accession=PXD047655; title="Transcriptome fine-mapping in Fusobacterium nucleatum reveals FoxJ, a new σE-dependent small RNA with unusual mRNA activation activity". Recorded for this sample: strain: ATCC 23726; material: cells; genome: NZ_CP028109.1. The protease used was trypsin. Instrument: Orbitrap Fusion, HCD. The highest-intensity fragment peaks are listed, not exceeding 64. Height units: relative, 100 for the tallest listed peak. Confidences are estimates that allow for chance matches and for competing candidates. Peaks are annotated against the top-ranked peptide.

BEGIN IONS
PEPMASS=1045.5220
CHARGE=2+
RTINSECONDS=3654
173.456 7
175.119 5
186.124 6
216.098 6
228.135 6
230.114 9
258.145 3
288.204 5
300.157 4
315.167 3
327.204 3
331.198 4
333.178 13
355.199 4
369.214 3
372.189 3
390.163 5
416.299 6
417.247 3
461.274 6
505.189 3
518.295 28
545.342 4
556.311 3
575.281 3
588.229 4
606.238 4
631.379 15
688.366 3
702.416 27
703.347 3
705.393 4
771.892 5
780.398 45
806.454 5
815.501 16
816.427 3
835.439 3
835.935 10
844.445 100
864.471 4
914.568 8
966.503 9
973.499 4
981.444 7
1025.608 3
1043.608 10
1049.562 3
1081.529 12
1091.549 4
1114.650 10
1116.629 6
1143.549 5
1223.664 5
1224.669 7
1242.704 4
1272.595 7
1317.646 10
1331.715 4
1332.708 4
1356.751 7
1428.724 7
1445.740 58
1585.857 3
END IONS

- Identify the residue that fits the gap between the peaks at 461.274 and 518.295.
  That is a gap of 57.021, so it matches glycine (G) (residue mass 57.021).

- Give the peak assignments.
  258.15 is y2-H2O | 300.16 is internal-AEV | 315.17 is y3-H2O | 333.18 is y3 | 372.19 is internal-GKGE | 390.16 is b4 | 461.27 is y4 | 505.19 is b5 | 518.30 is y5 | 588.23 is b6-H2O | 606.24 is b6 | 631.38 is y6 | 702.42 is y7 | 815.50 is y8 | 914.57 is y9 | 1025.61 is y10-H2O | 1043.61 is y10 | 1114.65 is y11 | 1242.70 is y12 | 1356.75 is y13 | 1585.86 is y15

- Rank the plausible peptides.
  {"SSNTDTQNQAEVIALGKGEK": "99%"}

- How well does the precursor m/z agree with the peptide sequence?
  Against the calculated m/z of 1045.5216, the error is +0.3 ppm.

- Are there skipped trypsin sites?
  It contains 1, located after K17.